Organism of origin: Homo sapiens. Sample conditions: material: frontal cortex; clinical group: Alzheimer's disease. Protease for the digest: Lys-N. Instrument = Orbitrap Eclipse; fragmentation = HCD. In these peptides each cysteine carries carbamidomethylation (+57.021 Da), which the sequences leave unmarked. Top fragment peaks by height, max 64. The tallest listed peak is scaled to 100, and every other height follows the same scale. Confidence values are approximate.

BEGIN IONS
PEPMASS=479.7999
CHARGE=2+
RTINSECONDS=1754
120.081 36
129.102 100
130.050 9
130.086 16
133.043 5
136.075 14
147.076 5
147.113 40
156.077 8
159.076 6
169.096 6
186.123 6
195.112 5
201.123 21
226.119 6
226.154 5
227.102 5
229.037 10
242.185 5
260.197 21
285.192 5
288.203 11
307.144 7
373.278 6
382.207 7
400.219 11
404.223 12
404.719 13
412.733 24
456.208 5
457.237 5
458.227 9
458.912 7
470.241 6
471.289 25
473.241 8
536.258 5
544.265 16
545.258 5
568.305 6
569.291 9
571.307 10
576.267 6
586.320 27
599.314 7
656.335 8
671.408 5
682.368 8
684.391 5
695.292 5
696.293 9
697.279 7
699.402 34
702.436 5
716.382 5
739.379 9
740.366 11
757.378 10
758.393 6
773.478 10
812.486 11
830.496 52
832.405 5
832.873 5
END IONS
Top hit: KGASEIILK
Confidence in the match: 60%
Close rivals: KGASEILLK [35%]
Precursor neutral mass: 957.585 Da
Marked peaks (top candidate): 147.113 (y1), 260.197 (y2), 373.278 (y3), 702.436 (y6), 773.478 (y7), 830.496 (y8), 186.123 (b2), 586.320 (b6), 699.402 (b7), 812.486 (b8), 129.102 (y1-H2O), 130.086 (y1-NH3), 242.185 (y2-H2O), 169.096 (b2-NH3), 456.208 (b5-NH3), 568.305 (b6-H2O), 569.291 (b6-NH3), 682.368 (b7-NH3), 671.408 (a7), 471.289 (precursor-NH3++)